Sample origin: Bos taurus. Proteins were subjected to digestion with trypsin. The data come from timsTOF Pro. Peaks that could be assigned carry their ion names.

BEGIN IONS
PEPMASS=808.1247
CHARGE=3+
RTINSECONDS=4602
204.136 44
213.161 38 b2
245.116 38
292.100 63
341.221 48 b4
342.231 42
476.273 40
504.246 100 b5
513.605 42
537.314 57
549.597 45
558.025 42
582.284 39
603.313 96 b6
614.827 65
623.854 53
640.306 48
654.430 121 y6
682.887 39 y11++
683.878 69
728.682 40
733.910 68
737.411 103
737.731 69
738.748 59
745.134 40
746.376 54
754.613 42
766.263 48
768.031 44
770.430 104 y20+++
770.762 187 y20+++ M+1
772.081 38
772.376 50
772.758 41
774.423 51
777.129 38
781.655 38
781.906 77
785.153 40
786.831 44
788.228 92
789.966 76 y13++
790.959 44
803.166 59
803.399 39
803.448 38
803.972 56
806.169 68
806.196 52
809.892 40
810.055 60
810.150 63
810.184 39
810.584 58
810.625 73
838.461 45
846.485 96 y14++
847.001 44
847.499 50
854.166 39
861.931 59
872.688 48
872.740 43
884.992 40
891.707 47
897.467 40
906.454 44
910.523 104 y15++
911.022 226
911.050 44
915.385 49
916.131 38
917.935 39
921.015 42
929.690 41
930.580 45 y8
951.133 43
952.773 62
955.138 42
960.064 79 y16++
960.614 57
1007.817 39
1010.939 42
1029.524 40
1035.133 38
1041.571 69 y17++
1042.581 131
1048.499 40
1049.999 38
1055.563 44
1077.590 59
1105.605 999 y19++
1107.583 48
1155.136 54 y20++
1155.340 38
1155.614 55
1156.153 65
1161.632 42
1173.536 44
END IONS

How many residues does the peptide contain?
21 residues.

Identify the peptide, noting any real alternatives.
{"IVGAM(diox)VQIITYRDYLPLVLGR": "strong, 90%"}